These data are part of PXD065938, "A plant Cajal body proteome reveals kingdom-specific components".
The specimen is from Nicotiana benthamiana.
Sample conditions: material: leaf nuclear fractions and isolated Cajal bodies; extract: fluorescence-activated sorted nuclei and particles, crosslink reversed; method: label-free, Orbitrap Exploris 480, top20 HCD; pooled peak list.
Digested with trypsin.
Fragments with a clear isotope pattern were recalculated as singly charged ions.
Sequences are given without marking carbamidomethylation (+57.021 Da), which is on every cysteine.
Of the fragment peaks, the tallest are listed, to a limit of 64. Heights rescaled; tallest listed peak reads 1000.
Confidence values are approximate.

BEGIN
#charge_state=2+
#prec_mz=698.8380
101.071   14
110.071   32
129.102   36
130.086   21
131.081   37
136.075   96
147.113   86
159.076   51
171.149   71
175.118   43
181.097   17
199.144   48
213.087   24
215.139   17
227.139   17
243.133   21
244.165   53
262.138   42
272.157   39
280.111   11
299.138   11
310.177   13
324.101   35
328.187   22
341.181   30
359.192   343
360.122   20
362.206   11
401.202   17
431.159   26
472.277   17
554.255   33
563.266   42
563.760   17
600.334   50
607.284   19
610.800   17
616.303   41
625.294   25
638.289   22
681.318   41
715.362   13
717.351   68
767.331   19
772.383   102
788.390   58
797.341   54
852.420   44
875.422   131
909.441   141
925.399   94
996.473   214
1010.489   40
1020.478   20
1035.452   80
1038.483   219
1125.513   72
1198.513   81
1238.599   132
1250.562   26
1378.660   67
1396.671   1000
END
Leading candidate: SALESHGDQLPDK [99%]
Modified residues: none | Elemental formula: C58H93N17O23 | Bond coverage: 11 of 12 | Neutral mass: 1395.661 Da | Stretches of unproven order: S1-A2
Peak annotations:
mz,ion
147.11,y1
262.14,y2
359.19,y3
472.28,y4
600.33,y5
715.36,y6
772.38,y7
909.44,y8
996.47,y9
1125.51,y10
563.27,y10++
1238.60,y11
159.08,b2
272.16,b3
401.20,b4
625.29,b6
797.34,b8
925.40,b9
1038.48,b10
1250.56,b12
129.10,y1-H2O
130.09,y1-NH3
341.18,y3-H2O
554.26,y10-H2O++
610.80,y11-H2O++
607.28,b6-H2O
1020.48,b10-H2O
131.08,a2
244.17,a3
1010.49,a10
1396.67,precursor
213.09,internal PD
215.14,internal LE-CO
243.13,internal LE
101.07,imm Q
110.07,imm H